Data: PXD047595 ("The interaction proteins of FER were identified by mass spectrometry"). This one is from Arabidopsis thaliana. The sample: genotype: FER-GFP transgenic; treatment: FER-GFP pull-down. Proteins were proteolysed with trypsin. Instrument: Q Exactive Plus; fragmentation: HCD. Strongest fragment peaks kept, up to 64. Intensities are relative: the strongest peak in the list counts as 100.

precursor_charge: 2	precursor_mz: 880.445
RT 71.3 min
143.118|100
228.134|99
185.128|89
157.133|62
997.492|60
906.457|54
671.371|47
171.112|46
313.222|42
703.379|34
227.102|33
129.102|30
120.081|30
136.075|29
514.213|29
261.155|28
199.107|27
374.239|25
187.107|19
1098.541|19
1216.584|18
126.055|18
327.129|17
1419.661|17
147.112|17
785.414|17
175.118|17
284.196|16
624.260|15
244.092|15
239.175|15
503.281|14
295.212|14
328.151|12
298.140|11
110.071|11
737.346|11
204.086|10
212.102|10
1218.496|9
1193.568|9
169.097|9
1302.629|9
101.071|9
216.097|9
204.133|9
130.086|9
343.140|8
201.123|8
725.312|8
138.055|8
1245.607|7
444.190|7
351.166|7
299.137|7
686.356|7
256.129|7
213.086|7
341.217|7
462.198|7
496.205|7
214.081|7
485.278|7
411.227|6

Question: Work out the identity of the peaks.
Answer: y(1) +K at 147.112, y(2) +G at 204.133, y(3) +G at 261.155, y(4) +L at 374.239, y(5) +E at 503.281, y(7) +PA at 671.371, y(8) +N at 785.414, y(10) +PD at 997.492, y(11) +T at 1098.541, y(12) +F at 1245.607, y(13) +G at 1302.629, b(2) +AL at 185.128, b(3) +V at 284.196, y(1)-H2O at 129.102, y(1)-NH3 at 130.086, y(2)-NH3 at 187.107, a(2) at 157.133, internal-LGG at 228.134, internal-PAE at 298.140, internal-PDN at 327.129, internal-PDNPAE at 624.260, immonium F at 120.081

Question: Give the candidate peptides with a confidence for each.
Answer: ALVSSGFTPDNPAELGGK - 0.99

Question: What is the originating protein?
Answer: Heat shock protein 90-6, mitochondrial (HSP90-6, F4JFN3), residues 734 to 751 (not unique: other genes encoding it, 4).

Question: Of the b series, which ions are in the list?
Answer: b2 and b3.

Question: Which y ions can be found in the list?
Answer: y1, y2, y3, y4, y5, y7, y8, y10, y11, y12 and y13.